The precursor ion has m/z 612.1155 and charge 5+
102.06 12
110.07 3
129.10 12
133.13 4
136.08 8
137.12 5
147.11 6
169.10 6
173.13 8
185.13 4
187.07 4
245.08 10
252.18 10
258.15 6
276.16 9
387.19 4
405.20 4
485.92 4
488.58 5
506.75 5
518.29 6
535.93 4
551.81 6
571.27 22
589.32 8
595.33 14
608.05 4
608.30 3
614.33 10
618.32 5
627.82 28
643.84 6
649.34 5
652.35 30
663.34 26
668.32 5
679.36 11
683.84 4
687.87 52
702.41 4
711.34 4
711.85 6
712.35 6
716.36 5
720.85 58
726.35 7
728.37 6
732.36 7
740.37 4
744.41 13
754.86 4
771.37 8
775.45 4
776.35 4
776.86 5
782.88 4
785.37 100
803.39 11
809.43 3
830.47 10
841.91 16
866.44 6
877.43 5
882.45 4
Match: RQAQQERDELADEIANSSGKGALALEEK (confident, 99%)
Chemical formula: C125H210N40O49 | Calculated monoisotopic mass: 3055.5170 Da | Mass error: +7.9 ppm | Cleavages seen: 17 of 27 | From protein: Myosin-9 (MYH9, P35579) | Position in protein: 1697-1724 | Organism: Homo sapiens | Measured neutral mass: 3055.541 Da | Order not shown by the fragments: R1-D8, S18-K20, G21-A22
Interpreted peaks: 102.06 (imm. E) | 129.10 (y1-H2O) | 147.11 (y1) | 185.13 (LA internal) | 187.07 (AD internal) | 245.08 (DE internal) | 258.15 (y2-H2O) | 276.16 (y2) | 387.19 (y3-H2O) | 405.20 (y3) | 506.75 (b8++) | 518.29 (y4) | 551.81 (y11++) | 571.27 (b9++) | 589.32 (y5) | 595.33 (y12++) | 627.82 (b10++) | 643.84 (y13-NH3++) | 652.35 (y13++) | 663.34 (b11++) | 679.36 (y14-NH3++) | 687.87 (y14++) | 702.41 (y6) | 720.85 (b12++) | 744.41 (y15++) | 776.86 (b13-NH3++) | 785.37 (b13++) | 830.47 (y8) | 841.91 (b14++) | 866.44 (y17++) | 877.43 (b15++)

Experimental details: Sampled organism(s): Homo sapiens. Sample details: extract: whole proteome; method: triplex SILAC (light/medium/heavy), basic reversed-phase fractionation, Q Exactive; silac mix: light DMSO, medium lenalidomide 1 uM, heavy lenalidomide 10 uM; fraction: 16. The proteins were cleaved with trypsin. The method of fragmentation was HCD.